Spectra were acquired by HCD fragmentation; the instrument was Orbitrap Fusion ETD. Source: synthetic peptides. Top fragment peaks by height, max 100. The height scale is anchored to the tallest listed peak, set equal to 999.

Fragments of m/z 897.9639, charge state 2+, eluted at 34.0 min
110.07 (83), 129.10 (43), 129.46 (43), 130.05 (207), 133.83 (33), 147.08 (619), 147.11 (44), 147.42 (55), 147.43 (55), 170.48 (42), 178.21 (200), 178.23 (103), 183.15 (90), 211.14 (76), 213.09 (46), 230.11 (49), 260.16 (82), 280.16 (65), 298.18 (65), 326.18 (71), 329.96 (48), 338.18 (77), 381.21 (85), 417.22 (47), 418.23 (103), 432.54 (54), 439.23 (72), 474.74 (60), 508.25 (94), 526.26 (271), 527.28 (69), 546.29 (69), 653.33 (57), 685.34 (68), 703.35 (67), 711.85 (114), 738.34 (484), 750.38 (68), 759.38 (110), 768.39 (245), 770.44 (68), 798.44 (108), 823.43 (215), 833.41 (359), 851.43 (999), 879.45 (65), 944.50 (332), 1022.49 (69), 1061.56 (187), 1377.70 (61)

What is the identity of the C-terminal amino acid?
Glutamine (Q)

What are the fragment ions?
147.08 is y1; 260.16 is y2; 418.23 is y4; 546.29 is y5; 944.50 is y9; 338.18 is b3; 439.23 is b4; 526.26 is b5; 738.34 is b7; 851.43 is b8; 474.74 is b9++; 1061.56 is b10; 1377.70 is b13; 768.39 is b15++; 130.05 is y1-NH3; 508.25 is b5-H2O; 833.41 is b8-H2O; 759.38 is b15-H2O++; 823.43 is a8; 183.15 is int IP-CO; 211.14 is int IP; 213.09 is int PD; 230.11 is int TQ; 280.16 is int PLS-H2O; 298.18 is int PLS; 527.28 is int PLSTQ; 110.07 is H immonium

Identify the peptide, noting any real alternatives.
ISHTSPDIPLSTQTGIQ
How sure: 0.99
Alternative assignments: none close

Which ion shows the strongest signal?
At m/z 851.43 the ion is b8, which denotes the first 8 residues (ISHTSPDI), charge 1+.

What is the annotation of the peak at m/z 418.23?
The signal at m/z 418.23 corresponds to y4, namely the last 4 residues (TGIQ), charge 1+.